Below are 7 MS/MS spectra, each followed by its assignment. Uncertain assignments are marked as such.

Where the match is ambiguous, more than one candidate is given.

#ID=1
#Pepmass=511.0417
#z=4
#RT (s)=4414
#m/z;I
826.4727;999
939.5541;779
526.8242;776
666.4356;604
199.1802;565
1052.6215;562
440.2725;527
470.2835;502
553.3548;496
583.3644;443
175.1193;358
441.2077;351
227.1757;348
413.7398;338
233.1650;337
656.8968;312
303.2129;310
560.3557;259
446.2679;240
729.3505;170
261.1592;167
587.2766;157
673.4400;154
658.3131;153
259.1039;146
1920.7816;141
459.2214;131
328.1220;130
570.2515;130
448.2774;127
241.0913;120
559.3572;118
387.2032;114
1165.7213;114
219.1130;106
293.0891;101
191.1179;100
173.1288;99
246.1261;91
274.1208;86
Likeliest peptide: (+57.02)-NSSLAGAAFLLLC(+57.02)LLHKR
Conf.: likely, 75%
Assigned peaks:
| m/z | ion |
|---|---|
| 175.12 | y1 |
| 303.21 | y2 |
| 440.27 | y3 |
| 553.35 | y4 |
| 666.44 | y5 |
| 826.47 | y6 |
| 413.74 | y6^2+ |
| 939.55 | y7 |
| 470.28 | y7^2+ |
| 1052.62 | y8 |
| 526.82 | y8^2+ |
| 1165.72 | y9 |
| 583.36 | y9^2+ |
| 656.90 | y10^2+ |
| 259.10 | b2 |
| 459.22 | b4 |
| 587.28 | b6 |
| 658.31 | b7 |
| 729.35 | b8 |
| 241.09 | b2-H2O |
| 328.12 | b3-H2O |
| 441.21 | b4-H2O |
| 570.25 | b6-NH3 |
| 191.12 | internal-AF-CO |
| 199.18 | internal-LL-CO |
| 219.11 | internal-AF |
| 227.18 | internal-LL |
| 233.17 | internal-FL-CO |
| 246.13 | internal-LC(+57.02)-CO |
| 261.16 | internal-FL |
| 274.12 | internal-LC(+57.02) |
| 387.20 | internal-LLC(+57.02) |

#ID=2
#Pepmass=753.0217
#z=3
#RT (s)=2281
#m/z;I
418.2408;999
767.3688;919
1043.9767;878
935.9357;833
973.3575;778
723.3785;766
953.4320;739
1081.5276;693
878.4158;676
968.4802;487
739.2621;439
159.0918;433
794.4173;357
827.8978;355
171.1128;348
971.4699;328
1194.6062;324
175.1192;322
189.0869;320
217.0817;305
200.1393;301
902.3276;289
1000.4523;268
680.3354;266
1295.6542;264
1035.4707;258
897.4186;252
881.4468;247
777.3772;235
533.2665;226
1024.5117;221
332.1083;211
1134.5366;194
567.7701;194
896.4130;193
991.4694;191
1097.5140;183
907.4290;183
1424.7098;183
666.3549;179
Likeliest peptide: GLSEDTTEETLKE(+57.02)SFDGSVR
Conf.: unlikely, 35%
Could also be: GLSEDTTEETLK(+57.02)ESFDGSVR (unlikely, 35%)
The fragments leave the site open.
Assigned peaks (first sequence):
| m/z | ion |
|---|---|
| 175.12 | y1 |
| 418.24 | y4 |
| 533.27 | y5 |
| 680.34 | y6 |
| 767.37 | y7 |
| 953.43 | y8 |
| 1081.53 | y9 |
| 1194.61 | y10 |
| 1295.65 | y11 |
| 1424.71 | y12 |
| 777.38 | y13^2+ |
| 827.90 | y14^2+ |
| 878.42 | y15^2+ |
| 935.94 | y16^2+ |
| 1000.45 | y17^2+ |
| 1043.98 | y18^2+ |
| 171.11 | b2 |
| 1035.47 | y18-NH3^2+ |
| 189.09 | internal-SE-CO |
| 217.08 | internal-SE |
| 332.11 | internal-SED |

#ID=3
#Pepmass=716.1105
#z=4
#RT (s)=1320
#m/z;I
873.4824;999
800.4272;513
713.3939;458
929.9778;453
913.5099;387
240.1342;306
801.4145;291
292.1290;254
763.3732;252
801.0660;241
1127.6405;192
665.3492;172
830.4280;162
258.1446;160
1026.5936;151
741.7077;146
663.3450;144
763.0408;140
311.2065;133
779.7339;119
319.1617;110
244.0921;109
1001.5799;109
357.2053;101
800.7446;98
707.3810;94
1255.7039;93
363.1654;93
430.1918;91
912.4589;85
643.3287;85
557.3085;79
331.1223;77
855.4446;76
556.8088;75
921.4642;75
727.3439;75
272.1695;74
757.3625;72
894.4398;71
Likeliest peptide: VGTVIGSNK(+57.02)LEQM(+15.99)PSKEDAIEHFMK
Conf.: unlikely, 15%
Could also be: VGTVIGSNK(+57.02)LEQMPSKEDAIEHFM(+15.99)K (unlikely, 10%)
The fragments leave the site open.
Assigned peaks (first sequence):
| m/z | ion |
|---|---|
| 921.46 | y24^3+ |
| 258.14 | b3 |
| 913.51 | b9 |
| 1026.59 | b10 |
| 240.13 | b3-H2O |

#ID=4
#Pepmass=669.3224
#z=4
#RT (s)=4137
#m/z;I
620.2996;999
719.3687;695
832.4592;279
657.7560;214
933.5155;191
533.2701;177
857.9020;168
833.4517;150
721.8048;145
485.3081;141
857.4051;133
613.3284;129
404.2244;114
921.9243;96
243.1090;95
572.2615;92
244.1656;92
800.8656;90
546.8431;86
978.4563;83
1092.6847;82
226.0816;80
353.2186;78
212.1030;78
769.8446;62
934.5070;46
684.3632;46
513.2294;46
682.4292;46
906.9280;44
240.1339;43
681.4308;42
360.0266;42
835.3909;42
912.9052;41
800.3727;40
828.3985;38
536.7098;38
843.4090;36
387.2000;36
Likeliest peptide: NQSFC(+57.02)PTVNLDKLWTLVSEQTR and a calcium ion in place of two protons (+37.947 Da), position not fixed by the fragments
Conf.: possible, 40%
Assigned peaks:
| m/z | ion |
|---|---|
| 404.22 | y3 |
| 533.27 | y4 |
| 620.30 | y5 |
| 719.37 | y6 |
| 832.46 | y7 |
| 933.52 | y8 |
| 243.11 | b2 |
| 721.80 | b12^2+ |
| 921.92 | b15^2+ |
| 978.46 | b16^2+ |
| 387.20 | y3-NH3 |
| 226.08 | b2-NH3 |
| 769.84 | b13-NH3^2+ |
| 912.91 | b15-H2O^2+ |

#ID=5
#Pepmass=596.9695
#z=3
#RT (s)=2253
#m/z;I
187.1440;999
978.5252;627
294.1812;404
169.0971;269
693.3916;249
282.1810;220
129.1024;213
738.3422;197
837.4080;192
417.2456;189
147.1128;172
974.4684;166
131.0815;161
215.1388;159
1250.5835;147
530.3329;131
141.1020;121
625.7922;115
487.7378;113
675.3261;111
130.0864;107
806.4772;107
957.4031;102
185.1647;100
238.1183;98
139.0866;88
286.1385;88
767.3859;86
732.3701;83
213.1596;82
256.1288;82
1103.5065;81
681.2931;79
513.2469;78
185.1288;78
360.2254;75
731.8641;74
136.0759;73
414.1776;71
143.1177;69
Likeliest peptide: (+57.02)-TPALVFEHVNNTDFK
Conf.: possible, 60%
Assigned peaks:
| m/z | ion |
|---|---|
| 147.11 | y1 |
| 294.18 | y2 |
| 738.34 | y6 |
| 837.41 | y7 |
| 974.47 | y8 |
| 487.74 | y8^2+ |
| 1103.51 | y9 |
| 1250.58 | y10 |
| 625.79 | y10^2+ |
| 675.33 | y11^2+ |
| 731.86 | y12^2+ |
| 767.39 | y13^2+ |
| 256.13 | b2 |
| 129.10 | y1-H2O |
| 130.09 | y1-NH3 |
| 238.12 | b2-H2O |
| 131.08 | a1 |
| 282.18 | internal-PAL |
| 360.23 | internal-LVF |
| 414.18 | internal-FEH |
| 513.25 | internal-VFEH |
| 732.37 | y12^2+ iso1 |

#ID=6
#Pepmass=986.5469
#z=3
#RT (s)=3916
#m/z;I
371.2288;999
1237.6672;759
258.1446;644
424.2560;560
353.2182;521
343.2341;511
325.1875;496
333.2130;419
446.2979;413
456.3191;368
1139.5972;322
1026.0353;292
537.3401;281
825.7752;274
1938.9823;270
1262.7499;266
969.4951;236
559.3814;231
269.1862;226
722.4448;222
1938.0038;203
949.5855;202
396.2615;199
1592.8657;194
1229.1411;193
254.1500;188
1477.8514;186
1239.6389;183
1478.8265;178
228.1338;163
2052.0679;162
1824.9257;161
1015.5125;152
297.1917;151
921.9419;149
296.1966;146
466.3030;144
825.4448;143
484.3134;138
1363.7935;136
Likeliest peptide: ISLGLPVGAVINC(+57.02)ADNTGAK(+57.02)NLYIISVK
Conf.: likely, 70%
Assigned peaks:
| m/z | ion |
|---|---|
| 333.21 | y3 |
| 446.30 | y4 |
| 559.38 | y5 |
| 722.44 | y6 |
| 1262.75 | y11 |
| 1363.79 | y12 |
| 1477.85 | y13 |
| 1592.87 | y14 |
| 969.50 | y17^2+ |
| 1026.04 | y18^2+ |
| 1139.60 | y21^2+ |
| 1237.67 | y23^2+ |
| 371.23 | b4 |
| 484.31 | b5 |
| 1229.14 | y23-NH3^2+ |
| 296.20 | b3-H2O |
| 353.22 | b4-H2O |
| 466.30 | b5-H2O |
| 343.23 | a4 |
| 456.32 | a5 |
| 228.13 | internal-IN |
| 254.15 | internal-PVG |
| 258.14 | internal-SLG |
| 325.19 | internal-PVGA |
| 424.26 | internal-PVGAV |
| 537.34 | internal-PVGAVI |

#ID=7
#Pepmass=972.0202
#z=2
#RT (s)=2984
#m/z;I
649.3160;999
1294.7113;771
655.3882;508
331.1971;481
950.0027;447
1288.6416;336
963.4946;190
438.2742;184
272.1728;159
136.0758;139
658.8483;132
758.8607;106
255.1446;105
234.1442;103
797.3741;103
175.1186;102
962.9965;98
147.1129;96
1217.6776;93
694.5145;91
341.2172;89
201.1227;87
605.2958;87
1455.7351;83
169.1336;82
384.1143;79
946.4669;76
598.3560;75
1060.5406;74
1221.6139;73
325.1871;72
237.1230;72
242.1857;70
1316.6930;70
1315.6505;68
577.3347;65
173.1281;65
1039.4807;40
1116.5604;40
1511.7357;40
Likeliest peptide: TVITPDPNLSIDQVGVPR, carrying a sodium ion in place of a proton (+21.982 Da) at an undetermined site
Conf.: possible, 40%
Assigned peaks:
| m/z | ion |
|---|---|
| 175.12 | y1 |
| 272.17 | y2 |
| 655.39 | y6 |
| 1294.71 | y12 |
| 201.12 | b2 |
| 649.32 | b6 |
| 1060.54 | b10 |
| 1288.64 | b12 |
| 255.14 | y2-NH3 |
| 1511.74 | y14-NH3 |
| 173.13 | a2 |
| 963.00 | precursor-H2O^2+ |
| 963.49 | precursor-NH3^2+ |
| 325.19 | internal-PNL |

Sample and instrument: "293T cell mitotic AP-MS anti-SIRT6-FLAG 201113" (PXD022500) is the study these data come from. The origin of the sample is Homo sapiens. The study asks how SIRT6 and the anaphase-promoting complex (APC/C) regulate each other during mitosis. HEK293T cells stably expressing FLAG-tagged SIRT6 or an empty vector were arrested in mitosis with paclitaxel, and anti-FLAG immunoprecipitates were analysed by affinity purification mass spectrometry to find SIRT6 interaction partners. Conditions of this sample: strain: HEK293T; material: cells; treatment: paclitaxel (mitotic arrest); time: mitosis; medium: DMEM with 10% fetal bovine serum; extract: anti-FLAG immunoprecipitation, in-gel digest. Proteolysis: trypsin. MS/MS on Q Exactive HF, fragmentation by HCD.